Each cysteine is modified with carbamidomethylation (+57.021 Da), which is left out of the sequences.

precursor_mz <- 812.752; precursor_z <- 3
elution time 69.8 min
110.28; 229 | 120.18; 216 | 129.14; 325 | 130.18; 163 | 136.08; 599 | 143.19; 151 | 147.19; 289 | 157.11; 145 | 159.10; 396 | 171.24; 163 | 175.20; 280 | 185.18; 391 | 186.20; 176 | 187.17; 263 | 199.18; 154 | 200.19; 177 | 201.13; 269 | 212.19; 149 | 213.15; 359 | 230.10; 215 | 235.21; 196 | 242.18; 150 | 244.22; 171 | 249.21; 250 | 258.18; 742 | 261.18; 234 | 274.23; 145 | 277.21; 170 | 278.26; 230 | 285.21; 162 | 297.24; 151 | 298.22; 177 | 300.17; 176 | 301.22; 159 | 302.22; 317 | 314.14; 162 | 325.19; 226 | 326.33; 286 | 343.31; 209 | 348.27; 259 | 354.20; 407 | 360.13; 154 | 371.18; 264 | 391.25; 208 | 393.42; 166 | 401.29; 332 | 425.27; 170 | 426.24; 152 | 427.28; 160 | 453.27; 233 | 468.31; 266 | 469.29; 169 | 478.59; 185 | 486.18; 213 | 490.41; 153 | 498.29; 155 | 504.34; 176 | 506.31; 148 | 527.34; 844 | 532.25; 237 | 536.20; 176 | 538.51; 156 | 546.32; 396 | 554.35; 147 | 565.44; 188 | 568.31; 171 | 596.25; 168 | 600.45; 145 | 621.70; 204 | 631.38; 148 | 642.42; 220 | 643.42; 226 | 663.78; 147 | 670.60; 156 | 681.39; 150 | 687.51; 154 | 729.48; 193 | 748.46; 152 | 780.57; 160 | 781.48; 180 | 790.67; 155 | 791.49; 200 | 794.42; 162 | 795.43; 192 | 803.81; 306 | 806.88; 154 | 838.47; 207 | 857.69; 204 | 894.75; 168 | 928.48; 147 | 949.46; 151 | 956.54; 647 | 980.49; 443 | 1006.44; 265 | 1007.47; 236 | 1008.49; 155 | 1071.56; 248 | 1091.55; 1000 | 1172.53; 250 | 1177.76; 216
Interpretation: TGVLYNINGQWVPHQSDPVGVR (firm)
Modifications: none | Theoretical neutral mass: 2435.2346 Da | Explained intensity: 23% | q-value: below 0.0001 | Protein match: Virion structural protein (SPN3US_0171, G5DER4) | Protein positions: 145-166 | Neutral mass: 2435.234 Da | Order not shown by the fragments: T1-V3, Y5-I7, N8-V12, P13-H14, P18-G20
Annotated peaks: y1 (175.20), y2 (274.23), y5 (527.34), y6 (642.42), y7 (729.48), y10 (1091.55), y10^2 (546.32), y15^2 (838.47), b3 (258.18), b4 (371.18), b14^2 (790.67), y1-H2O (157.11), a5 (506.31), y14^2 or b14-H2O^2 (781.48), imm. Y (136.08)

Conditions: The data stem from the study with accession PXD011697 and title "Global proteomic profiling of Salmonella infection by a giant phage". The sample comes from Salmonella phage SPN3US. Conditions of this sample: material: cells; medium: M9CA medium with glucose. Proteins were cut into peptides with trypsin. Instrument: Orbitrap Fusion Lumos. Low-resolution MS/MS; allow 0.5 m/z on fragment masses.